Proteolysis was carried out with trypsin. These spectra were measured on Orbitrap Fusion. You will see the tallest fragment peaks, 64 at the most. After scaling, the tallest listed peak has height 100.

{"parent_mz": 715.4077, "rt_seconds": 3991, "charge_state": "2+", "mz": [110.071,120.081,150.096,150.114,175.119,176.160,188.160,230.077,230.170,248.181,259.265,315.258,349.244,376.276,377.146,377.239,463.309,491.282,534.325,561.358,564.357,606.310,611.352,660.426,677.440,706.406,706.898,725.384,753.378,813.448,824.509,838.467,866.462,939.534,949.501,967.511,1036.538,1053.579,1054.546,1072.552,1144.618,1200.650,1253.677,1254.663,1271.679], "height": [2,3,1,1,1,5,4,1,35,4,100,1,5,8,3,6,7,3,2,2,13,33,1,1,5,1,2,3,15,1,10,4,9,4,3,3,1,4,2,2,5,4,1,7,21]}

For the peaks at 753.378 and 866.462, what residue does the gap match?
A difference of 113.084 is observed; it matches leucine or isoleucine (L/I), residue mass 113.084.

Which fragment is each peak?
ion	m/z
y1+	376.28
y2+	463.31
y3+	564.36
y4+	677.44
y5+	824.51
y6+	939.53
y7+	1053.58
b1+	377.24
b2+	491.28
b3+	606.31
b4+	753.38
b5+	866.46
b6+	967.51
b7+	1054.55
b6-H2O+	949.50
b7-H2O+	1036.54
a1+	349.24
a4+	725.38
a5+	838.47
precursor-H2O++	706.41
precursor-NH3++	706.90
internal NDF	377.15
imm. F	120.08
intact tag	230.17

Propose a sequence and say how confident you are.
* [+229.1629]-FNDFITSK[+229.1629] (prob. 99%)

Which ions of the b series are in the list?
b1, b2, b3, b4, b5, b6 and b7.

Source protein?
6,7-dimethyl-8-ribityllumazine synthase (ribH, P11998), residues 22 to 29.

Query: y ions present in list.
y1, y2, y3, y4, y5, y6 and y7.

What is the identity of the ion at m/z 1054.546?
For m/z 1054.546, the assignment is b7+: the first 7 residues (FNDFITS), charge 1+.